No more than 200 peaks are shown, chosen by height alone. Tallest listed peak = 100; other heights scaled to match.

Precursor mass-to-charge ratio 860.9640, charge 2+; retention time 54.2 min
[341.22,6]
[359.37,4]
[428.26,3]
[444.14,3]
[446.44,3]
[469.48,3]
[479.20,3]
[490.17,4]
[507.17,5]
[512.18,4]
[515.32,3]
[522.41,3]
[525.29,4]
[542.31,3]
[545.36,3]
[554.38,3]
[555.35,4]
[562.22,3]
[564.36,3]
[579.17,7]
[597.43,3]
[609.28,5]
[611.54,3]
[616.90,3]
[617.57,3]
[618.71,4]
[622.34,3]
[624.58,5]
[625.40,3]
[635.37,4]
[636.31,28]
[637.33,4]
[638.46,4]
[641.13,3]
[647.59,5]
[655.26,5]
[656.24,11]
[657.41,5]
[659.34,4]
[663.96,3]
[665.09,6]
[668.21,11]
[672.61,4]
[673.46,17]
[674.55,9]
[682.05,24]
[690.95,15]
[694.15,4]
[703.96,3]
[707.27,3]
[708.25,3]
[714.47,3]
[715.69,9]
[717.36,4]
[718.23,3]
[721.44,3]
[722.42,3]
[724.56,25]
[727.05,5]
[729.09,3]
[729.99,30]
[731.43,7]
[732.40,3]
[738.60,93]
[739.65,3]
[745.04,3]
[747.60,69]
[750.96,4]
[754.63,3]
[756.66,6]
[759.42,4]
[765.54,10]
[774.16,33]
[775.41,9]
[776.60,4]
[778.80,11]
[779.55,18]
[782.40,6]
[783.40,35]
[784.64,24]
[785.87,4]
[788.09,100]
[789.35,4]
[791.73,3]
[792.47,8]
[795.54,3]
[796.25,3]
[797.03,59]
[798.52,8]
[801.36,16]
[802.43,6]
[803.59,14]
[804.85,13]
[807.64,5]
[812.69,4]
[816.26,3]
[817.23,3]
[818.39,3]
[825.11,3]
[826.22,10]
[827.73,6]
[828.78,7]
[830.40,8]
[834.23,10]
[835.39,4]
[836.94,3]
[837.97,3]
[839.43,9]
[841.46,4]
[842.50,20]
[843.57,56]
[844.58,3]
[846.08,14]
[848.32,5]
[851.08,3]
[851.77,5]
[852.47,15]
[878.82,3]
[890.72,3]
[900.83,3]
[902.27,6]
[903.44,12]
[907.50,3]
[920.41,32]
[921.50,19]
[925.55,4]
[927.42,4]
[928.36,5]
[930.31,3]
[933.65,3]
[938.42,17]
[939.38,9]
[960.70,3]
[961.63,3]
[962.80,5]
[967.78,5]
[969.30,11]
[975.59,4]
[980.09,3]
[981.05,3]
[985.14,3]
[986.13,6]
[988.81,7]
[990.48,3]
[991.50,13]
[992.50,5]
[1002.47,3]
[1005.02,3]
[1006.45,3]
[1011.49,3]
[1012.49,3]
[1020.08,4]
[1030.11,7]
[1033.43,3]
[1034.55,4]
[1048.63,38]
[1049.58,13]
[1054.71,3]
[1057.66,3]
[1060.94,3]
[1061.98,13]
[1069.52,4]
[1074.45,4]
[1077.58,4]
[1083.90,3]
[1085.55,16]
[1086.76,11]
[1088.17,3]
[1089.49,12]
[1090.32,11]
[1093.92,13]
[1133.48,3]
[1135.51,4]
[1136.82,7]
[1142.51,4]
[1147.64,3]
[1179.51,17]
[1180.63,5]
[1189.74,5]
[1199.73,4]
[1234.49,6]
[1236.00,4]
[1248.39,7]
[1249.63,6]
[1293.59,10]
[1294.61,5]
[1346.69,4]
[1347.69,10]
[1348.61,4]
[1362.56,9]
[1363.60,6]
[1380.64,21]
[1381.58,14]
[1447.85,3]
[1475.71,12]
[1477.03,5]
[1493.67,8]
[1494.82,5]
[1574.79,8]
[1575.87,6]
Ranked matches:
  KVLSNMGAHFGGYLVK (prob. 99%)
Mods: none | Error: +0.2 ppm | Explained intensity: 45% | Bond coverage: 14 of 15 | Source protein: Troponin T, slow skeletal muscle (Tnnt1, O88346) | Residues: 152-167 | Taxon: Mus musculus | Order not shown by the fragments: G12-Y13
Fragment matches: 636.31: y6, 783.40: y7, 920.41: y8, 991.50: y9, 1048.63: y10, 1179.51: y11, 1293.59: y12, 1380.64: y13, 690.95: y13++, 1493.67: y14, 747.60: y14++, 797.03: y15++, 428.26: b4, 542.31: b5, 673.46: b6, 801.36: b8, 938.42: b9, 1085.55: b10, 1142.51: b11, 1362.56: b13, 1475.71: b14, 1574.79: b15, 903.44: y8-NH3, 525.29: b5-NH3, 655.26: b6-H2O, 656.24: b6-NH3, 738.60: b14++ or y14-H2O++, 788.09: b15++ or y15-H2O++, 637.33: y6 isotope, 657.41: b6-NH3 isotope, 674.55: b6 isotope, 802.43: b8 isotope, 921.50: y8 isotope, 939.38: b9 isotope, 992.50: y9 isotope, 1049.58: y10 isotope, 1180.63: y11 isotope, 1294.61: y12 isotope, 1381.58: y13 isotope, 1494.82: y14 isotope, 1575.87: b15 isotope

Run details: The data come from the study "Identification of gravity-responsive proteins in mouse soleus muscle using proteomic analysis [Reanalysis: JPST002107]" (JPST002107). Material from Mus musculus was analysed. enzyme=trypsin. Which instrument and fragmentation? LTQ Orbitrap Elite and CID. Expect fragment mass errors of up to 0.5 m/z.